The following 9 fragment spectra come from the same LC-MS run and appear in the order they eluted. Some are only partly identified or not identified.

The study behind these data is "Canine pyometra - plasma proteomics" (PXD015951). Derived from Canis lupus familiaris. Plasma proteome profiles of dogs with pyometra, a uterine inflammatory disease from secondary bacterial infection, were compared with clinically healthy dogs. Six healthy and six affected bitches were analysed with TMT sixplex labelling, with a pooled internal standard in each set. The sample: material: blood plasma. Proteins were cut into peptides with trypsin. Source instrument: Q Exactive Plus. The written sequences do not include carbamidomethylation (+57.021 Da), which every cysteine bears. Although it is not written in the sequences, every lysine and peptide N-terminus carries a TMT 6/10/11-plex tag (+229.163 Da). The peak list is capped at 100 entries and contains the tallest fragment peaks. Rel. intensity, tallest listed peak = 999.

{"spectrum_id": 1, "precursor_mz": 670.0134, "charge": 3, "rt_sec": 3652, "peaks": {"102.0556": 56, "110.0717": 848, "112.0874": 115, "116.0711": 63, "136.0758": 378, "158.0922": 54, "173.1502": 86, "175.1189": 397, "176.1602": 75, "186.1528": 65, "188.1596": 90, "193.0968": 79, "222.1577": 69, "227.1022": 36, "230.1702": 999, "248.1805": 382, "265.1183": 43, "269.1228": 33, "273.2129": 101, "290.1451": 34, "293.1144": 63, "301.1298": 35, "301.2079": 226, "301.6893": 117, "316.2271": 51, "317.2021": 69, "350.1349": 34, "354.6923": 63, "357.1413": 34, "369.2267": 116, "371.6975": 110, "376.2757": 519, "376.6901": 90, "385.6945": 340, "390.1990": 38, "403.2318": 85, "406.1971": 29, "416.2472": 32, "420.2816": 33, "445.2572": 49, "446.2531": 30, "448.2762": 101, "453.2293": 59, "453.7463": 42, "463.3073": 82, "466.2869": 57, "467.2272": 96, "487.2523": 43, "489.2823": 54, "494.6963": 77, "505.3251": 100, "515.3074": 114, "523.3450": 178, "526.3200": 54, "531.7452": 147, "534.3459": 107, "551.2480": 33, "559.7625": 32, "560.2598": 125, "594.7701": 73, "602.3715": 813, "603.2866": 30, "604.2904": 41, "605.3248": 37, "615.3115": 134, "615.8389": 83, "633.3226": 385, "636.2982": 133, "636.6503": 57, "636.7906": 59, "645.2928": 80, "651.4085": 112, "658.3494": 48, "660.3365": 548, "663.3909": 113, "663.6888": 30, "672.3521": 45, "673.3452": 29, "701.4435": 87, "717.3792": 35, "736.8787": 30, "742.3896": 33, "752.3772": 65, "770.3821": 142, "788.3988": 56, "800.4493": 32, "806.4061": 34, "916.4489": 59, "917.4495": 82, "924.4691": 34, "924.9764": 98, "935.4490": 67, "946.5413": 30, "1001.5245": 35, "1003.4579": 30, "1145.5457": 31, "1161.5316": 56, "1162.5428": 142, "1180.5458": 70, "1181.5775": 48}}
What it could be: none found

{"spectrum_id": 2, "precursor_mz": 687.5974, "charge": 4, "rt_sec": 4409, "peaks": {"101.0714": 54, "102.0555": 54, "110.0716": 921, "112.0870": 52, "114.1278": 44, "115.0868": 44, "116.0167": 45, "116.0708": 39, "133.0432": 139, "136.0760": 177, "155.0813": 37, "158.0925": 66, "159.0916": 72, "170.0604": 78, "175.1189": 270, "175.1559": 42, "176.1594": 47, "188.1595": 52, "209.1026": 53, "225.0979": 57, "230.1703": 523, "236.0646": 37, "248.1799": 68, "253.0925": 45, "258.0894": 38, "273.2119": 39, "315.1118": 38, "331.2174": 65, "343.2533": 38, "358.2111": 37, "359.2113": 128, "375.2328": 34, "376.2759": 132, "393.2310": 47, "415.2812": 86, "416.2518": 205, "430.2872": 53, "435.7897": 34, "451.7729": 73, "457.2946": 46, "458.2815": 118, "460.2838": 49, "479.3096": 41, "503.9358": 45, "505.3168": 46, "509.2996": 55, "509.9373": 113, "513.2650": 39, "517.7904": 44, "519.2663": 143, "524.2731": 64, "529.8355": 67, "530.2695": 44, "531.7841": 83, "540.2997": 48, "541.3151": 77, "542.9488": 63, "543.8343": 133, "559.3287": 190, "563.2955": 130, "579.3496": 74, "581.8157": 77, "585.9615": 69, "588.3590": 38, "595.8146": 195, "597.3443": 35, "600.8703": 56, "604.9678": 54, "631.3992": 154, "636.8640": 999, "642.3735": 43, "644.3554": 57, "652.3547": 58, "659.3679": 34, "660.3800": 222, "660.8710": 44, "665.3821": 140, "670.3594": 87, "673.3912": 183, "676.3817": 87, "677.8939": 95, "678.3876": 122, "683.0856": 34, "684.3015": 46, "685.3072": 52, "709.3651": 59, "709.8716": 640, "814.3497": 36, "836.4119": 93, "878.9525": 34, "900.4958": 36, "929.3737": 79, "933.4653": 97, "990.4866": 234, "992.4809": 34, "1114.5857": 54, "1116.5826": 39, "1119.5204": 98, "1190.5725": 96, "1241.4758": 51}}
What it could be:
1. KEDACQLDHAEGPCLGMVTR as its M+2 isotope, secure, 99%
Annotation: 175.12 y1; 375.23 y3; 563.30 y5; 676.38 y6; 836.41 y7; 933.47 y8; 990.49 y9; 1119.52 y10; 1190.57 y11; 416.25 b3 2+; 451.77 b4 2+; 531.78 b5 2+; 595.81 b6 2+; 652.35 b7 2+; 709.87 b8 2+; 519.27 b9 3+; 542.95 b10 3+; 585.96 b11 3+; 604.97 b12 3+; 158.09 y1-NH3; 358.21 y3-NH3; 315.11 GPC internal; 101.07 imm Q; 102.06 imm E; 110.07 imm H; 112.09 imm R-NH3; 133.04 imm C(cam); 230.17 intact tag

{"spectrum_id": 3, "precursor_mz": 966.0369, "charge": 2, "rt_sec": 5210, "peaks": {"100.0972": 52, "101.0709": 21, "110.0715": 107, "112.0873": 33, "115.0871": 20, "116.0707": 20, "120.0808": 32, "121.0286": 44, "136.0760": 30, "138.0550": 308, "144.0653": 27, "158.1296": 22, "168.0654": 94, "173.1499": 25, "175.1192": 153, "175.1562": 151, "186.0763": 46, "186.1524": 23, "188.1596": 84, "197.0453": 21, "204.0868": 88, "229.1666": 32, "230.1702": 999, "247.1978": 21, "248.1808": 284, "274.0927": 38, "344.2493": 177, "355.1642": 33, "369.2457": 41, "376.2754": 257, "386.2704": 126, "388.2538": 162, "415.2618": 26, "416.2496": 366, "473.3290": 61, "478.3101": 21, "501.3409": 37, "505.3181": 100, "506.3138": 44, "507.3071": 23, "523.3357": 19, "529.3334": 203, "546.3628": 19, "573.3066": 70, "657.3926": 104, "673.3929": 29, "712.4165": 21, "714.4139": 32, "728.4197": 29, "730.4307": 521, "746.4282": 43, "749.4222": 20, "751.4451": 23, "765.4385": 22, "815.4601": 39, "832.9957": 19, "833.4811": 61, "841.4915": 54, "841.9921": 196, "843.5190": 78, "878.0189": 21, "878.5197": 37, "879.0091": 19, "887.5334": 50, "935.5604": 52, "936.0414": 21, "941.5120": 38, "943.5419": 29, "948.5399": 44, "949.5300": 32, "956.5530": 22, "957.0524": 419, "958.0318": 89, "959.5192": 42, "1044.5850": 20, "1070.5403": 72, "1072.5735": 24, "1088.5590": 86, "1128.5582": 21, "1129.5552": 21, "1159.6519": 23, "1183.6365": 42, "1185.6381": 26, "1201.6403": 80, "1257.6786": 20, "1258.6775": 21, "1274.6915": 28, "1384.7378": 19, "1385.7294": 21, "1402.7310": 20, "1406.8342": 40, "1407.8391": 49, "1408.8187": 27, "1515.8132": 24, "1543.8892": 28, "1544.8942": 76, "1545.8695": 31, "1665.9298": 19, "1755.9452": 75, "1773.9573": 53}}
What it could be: not identified

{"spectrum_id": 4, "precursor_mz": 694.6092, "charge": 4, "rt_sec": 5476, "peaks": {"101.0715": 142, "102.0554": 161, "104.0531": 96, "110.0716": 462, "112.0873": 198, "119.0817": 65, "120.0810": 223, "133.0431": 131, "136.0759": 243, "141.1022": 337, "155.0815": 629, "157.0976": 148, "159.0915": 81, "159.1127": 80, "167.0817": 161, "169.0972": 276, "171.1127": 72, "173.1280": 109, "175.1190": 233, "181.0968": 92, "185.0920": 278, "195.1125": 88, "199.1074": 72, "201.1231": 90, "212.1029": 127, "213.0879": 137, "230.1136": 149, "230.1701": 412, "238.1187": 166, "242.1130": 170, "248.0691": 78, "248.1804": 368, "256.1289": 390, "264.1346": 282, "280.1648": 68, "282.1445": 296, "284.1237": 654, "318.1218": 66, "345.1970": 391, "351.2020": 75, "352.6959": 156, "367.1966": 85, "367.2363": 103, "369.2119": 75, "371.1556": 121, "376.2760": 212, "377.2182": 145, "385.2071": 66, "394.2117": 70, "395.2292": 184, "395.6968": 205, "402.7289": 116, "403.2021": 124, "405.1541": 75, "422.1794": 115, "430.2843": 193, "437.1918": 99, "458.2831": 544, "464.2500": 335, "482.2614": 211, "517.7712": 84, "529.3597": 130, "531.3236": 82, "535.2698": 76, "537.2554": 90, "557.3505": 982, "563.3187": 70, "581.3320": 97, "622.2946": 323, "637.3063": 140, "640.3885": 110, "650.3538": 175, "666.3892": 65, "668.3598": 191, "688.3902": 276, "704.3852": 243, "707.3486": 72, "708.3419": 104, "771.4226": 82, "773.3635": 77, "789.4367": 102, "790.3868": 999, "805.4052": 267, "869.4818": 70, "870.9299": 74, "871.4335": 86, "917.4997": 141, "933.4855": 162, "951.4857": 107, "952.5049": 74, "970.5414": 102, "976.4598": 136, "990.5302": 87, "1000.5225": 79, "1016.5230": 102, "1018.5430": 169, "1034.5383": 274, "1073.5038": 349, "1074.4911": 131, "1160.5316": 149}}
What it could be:
1. DIVMTQTPLSLSVSPGEPASISCR as its M+1 isotope, probable, 90%
Annotation: 175.12 y1; 422.18 y3; 535.27 y4; 622.29 y5; 790.39 y7; 395.70 y7 2+; 976.46 y9; 1073.50 y10; 537.26 y10 2+; 1160.53 y11; 345.20 b1; 458.28 b2; 557.35 b3; 688.39 b4; 789.44 b5; 917.50 b6; 1018.54 b7; 318.12 y2-NH3; 405.15 y3-NH3; 773.36 y7-NH3; 771.42 b5-H2O; 430.28 a2; 529.36 a3; 238.12 PAS-H2O internal; 242.11 SPG internal; 256.13 PAS internal; 284.12 PGE internal; 369.21 PASI internal; 371.16 SPGE internal; 101.07 imm Q; 102.06 imm E; 104.05 imm M; 112.09 imm R-NH3; 133.04 imm C(cam); 230.17 intact tag

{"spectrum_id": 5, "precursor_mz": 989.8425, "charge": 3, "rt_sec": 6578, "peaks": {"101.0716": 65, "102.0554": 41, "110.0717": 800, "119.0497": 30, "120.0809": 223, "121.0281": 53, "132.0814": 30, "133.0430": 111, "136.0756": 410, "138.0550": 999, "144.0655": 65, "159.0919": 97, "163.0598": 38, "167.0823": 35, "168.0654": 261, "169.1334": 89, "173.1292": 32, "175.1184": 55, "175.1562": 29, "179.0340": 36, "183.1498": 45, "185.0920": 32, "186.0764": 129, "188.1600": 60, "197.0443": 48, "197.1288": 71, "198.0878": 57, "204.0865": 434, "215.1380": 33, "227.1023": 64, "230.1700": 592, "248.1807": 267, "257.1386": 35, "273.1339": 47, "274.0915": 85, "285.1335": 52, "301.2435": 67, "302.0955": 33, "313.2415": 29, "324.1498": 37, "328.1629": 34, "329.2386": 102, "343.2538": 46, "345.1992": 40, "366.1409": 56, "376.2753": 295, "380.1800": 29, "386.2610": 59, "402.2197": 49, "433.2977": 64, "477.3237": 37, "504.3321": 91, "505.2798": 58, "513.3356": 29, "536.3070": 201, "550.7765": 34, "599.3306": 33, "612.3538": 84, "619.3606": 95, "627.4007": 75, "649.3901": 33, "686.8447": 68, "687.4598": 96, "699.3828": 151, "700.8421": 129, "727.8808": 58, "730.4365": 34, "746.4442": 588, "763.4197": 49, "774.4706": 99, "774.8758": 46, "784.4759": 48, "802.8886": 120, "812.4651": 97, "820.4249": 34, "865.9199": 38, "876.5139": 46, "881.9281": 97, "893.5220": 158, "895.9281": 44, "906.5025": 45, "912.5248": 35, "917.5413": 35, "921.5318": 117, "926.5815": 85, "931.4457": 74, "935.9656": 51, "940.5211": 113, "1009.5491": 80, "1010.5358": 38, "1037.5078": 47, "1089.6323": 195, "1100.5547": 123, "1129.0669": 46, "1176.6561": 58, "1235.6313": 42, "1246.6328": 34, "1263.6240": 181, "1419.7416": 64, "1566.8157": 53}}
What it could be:
1. VGPESIQCYHFGWSPVFPICK as its M+1 isotope, secure, 99%
Annotation: 376.28 y1; 536.31 y2; 649.39 y3; 746.44 y4; 893.52 y5; 1089.63 y7; 1176.66 y8; 1419.74 y10; 1566.82 y11; 329.24 b1; 386.26 b2; 612.35 b4; 699.38 b5; 812.47 b6; 940.52 b7; 1100.55 b8; 1263.62 b9; 700.84 b10 2+; 802.89 b12 2+; 895.93 b13 2+; 1037.51 b16 2+; 301.24 a1; 784.48 a6; 1235.63 a9; 167.08 SP-H2O internal; 169.13 PV-CO internal; 185.09 SP internal; 197.13 PV internal; 227.10 PE internal; 257.14 HF-CO internal; 285.13 HF internal; 101.07 imm Q; 102.06 imm E; 110.07 imm H; 120.08 imm F; 133.04 imm C(cam); 136.08 imm Y; 159.09 imm W; 230.17 intact tag

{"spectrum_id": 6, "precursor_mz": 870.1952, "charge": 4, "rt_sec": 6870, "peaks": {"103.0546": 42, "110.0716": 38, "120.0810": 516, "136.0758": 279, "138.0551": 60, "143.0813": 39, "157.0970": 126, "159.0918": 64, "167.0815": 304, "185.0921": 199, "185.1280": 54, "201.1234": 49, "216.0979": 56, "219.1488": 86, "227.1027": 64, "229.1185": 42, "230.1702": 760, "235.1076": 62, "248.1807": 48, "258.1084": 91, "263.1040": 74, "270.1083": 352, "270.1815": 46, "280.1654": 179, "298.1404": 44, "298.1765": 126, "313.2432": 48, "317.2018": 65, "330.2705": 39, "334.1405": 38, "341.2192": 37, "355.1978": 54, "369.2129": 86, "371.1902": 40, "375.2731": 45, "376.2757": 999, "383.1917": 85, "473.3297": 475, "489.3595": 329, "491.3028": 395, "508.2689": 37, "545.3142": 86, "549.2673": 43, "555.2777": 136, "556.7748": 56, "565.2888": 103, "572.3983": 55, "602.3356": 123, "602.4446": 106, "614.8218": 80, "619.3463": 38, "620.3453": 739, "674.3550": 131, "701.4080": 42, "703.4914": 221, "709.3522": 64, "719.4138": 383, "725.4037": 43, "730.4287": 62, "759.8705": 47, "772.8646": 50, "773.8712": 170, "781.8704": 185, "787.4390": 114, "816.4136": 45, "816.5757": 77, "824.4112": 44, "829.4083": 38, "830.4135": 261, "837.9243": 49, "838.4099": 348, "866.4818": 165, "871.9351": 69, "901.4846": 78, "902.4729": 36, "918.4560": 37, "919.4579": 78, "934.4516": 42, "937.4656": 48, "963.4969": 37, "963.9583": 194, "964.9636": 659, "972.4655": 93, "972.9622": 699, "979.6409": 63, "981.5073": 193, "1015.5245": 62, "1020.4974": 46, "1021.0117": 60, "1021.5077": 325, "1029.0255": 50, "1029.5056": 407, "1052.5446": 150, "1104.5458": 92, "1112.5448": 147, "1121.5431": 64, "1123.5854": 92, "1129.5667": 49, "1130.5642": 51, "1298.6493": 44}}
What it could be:
1. SQCLAEVERDELP[Oxidation]GDLPSLAADFVEDK, uncertain, 60%
Annotation: 376.28 y1; 491.30 y2; 620.35 y3; 719.41 y4; 866.48 y5; 981.51 y6; 1052.54 y7; 1123.59 y8; 317.20 b1; 918.46 b6; 709.35 b10 2+; 773.87 b11 2+; 830.41 b12 2+; 972.96 b15 2+; 1029.51 b16 2+; 1121.54 b18 2+; 602.34 y3-H2O; 701.41 y4-H2O; 963.50 y6-H2O; 963.96 b15-H2O 2+; 1020.50 b16-H2O 2+; 1112.54 b18-H2O 2+; 143.08 AA internal; 157.10 PS-CO internal; 167.08 PS-H2O internal; 185.09 PS internal; 185.13 LA internal; 201.12 SL internal; 229.12 EV internal; 235.11 DF-CO internal; 258.11 AAD internal; 263.10 DF internal; 280.17 LPS-H2O internal; 298.18 LPS internal; 334.14 ADF internal; 369.21 PSLA internal; 371.19 LAAD internal; 383.19 GDLP internal; 555.28 PSLAAD internal; 120.08 imm F; 230.17 intact tag

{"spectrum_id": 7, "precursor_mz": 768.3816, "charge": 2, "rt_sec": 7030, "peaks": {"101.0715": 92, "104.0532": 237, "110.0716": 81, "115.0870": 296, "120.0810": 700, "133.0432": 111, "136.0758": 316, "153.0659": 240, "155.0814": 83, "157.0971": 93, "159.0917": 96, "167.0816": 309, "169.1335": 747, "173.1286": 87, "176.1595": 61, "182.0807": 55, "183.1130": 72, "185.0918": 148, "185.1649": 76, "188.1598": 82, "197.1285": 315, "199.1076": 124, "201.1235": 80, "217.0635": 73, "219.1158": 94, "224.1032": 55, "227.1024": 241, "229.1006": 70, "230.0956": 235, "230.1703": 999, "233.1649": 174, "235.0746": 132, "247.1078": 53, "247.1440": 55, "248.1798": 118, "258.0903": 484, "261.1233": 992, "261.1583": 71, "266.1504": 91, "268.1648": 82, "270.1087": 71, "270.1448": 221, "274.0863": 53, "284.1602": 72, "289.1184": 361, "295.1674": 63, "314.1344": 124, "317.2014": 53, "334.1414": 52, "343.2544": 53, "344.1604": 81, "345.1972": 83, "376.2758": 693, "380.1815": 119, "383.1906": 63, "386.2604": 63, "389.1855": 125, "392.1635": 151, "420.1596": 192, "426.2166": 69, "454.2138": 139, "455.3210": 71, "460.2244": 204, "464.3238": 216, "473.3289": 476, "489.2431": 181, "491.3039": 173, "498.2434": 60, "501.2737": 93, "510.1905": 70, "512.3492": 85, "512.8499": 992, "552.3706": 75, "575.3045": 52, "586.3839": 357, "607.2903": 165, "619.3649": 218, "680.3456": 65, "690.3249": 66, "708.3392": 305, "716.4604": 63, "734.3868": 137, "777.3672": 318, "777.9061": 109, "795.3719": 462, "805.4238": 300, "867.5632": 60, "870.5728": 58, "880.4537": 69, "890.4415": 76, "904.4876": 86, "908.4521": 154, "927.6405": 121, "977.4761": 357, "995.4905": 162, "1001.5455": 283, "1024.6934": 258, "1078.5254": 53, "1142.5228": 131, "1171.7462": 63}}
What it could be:
1. DDFTSLSM[Oxidation]VLY, secure, 99%
Annotation: 182.08 y1; 295.17 y2; 345.20 b1; 460.22 b2; 607.29 b3; 708.34 b4; 795.37 b5; 908.45 b6; 995.49 b7; 1142.52 b8; 690.32 b4-H2O; 777.37 b5-H2O; 890.44 b6-H2O; 977.48 b7-H2O; 1078.53 b8-CH4SO; 317.20 a1; 680.35 a4; 334.14 SM[Oxidation]V internal; 104.05 imm M; 120.08 imm F; 136.08 imm Y; 230.17 intact tag

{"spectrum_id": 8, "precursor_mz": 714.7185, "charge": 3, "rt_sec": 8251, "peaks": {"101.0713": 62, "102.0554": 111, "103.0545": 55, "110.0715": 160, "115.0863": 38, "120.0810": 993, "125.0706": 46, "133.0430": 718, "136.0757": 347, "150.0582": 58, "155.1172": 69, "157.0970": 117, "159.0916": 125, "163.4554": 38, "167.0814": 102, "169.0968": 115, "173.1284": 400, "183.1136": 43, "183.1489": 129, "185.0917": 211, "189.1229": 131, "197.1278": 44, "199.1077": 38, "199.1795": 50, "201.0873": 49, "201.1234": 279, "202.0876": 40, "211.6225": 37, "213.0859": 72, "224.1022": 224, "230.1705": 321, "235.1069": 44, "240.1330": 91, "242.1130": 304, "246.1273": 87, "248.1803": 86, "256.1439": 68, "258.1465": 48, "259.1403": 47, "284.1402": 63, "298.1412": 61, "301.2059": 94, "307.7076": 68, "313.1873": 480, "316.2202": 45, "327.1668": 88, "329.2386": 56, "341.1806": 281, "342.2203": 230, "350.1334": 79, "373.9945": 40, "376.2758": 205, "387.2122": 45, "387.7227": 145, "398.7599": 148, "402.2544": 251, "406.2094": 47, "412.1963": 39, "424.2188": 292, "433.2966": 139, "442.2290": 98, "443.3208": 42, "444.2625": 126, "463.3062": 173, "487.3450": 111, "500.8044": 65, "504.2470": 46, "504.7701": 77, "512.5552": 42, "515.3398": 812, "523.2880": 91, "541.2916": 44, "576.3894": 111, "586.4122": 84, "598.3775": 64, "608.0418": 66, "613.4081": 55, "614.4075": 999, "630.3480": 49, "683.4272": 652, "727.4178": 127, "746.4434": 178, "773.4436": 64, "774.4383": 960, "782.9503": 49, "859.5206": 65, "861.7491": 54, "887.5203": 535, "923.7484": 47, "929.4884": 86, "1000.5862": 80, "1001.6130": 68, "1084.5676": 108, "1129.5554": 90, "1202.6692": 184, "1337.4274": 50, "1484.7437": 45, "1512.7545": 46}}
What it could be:
1. ATLVCLISDFYPSGVTVA, secure, 99%
Annotation: 189.12 y2; 630.35 y7; 301.21 b1; 402.25 b2; 515.34 b3; 614.41 b4; 774.44 b5; 887.52 b6; 1202.67 b9; 487.35 a3; 586.41 a4; 746.44 a5; 224.10 PSG-H2O internal; 240.13 GVT-H2O internal; 242.11 PSG internal; 258.15 GVT internal; 341.18 PSGV internal; 350.13 SDF internal; 442.23 PSGVT internal; 120.08 imm F; 133.04 imm C(cam); 136.08 imm Y; 230.17 intact tag

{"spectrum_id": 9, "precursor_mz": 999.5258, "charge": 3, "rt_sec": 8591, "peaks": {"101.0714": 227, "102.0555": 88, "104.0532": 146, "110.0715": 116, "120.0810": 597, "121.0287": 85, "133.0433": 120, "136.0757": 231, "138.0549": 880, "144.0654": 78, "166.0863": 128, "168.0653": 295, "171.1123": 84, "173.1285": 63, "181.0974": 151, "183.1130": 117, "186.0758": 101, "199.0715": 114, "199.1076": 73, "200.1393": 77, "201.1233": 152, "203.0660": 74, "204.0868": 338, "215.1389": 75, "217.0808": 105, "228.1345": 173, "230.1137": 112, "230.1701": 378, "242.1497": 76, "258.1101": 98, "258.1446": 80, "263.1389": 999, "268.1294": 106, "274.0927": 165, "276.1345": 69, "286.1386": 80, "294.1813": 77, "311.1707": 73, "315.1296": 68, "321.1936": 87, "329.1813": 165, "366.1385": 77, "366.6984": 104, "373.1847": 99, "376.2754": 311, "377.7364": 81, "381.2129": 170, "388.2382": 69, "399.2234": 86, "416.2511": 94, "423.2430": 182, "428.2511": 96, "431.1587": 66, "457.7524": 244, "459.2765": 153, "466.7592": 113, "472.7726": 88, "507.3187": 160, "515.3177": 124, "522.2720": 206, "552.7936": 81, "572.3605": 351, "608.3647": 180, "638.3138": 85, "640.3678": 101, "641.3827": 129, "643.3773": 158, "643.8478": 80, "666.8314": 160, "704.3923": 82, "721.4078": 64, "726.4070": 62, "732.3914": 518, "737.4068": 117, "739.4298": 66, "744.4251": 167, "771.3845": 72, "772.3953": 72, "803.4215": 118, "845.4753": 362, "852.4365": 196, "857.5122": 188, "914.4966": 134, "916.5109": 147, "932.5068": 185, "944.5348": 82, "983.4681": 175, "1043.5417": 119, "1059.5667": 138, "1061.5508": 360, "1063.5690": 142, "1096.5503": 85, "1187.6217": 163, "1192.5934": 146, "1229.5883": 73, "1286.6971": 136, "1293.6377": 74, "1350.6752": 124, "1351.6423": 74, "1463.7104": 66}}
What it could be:
1. ASALCLSEMTGLGLSPTISLQVFQPF, probable, 90%
Annotation: 166.09 y1; 263.14 y2; 388.24 b2; 459.28 b3; 572.36 b4; 732.39 b5; 845.48 b6; 932.51 b7; 1061.55 b8; 1192.59 b9; 1293.64 b10; 373.18 y3-H2O; 914.50 b7-H2O; 1043.54 b8-H2O; 704.39 a5; 228.13 GLG internal; 258.14 GLS internal; 268.13 SPT-H2O internal; 286.14 SPT internal; 311.17 SLQ-H2O internal; 329.18 SLQ internal; 399.22 LSPT internal; 428.25 SLQV internal; 640.37 PTISLQ internal; 101.07 imm Q; 102.06 imm E; 104.05 imm M; 120.08 imm F; 133.04 imm C(cam); 230.17 intact tag